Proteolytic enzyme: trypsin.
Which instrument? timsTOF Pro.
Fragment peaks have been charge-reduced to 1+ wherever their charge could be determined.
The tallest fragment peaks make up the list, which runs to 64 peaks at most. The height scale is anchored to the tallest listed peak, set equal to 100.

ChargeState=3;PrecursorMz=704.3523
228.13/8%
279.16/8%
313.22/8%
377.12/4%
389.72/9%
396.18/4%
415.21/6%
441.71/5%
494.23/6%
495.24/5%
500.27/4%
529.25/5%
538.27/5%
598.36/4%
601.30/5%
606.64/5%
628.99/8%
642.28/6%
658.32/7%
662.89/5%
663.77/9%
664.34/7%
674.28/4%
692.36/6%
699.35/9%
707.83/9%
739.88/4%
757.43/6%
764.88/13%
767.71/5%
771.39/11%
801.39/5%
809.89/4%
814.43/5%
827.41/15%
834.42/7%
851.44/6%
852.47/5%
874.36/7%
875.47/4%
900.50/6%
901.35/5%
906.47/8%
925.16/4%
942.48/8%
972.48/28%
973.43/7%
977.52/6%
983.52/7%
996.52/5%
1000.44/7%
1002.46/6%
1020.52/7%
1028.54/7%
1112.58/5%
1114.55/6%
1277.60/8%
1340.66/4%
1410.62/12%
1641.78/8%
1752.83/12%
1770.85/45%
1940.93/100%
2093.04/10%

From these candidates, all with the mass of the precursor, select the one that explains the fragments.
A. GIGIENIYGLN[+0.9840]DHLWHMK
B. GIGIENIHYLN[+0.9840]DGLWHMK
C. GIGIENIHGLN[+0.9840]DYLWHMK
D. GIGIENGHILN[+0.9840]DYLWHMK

Answer: B (GIGIENIHYLN[+0.9840]DGLWHMK).

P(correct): 90%
Peak annotations: 415.21 (y3), 601.30 (y4), 771.39 (y6), 1114.55 (y9), 1277.60 (y10), 707.83 (y11(2+)), 1641.78 (y13), 1770.85 (y14), 1940.93 (y16), 228.13 (b3), 1340.66 (b12), 1752.83 (y14-H2O)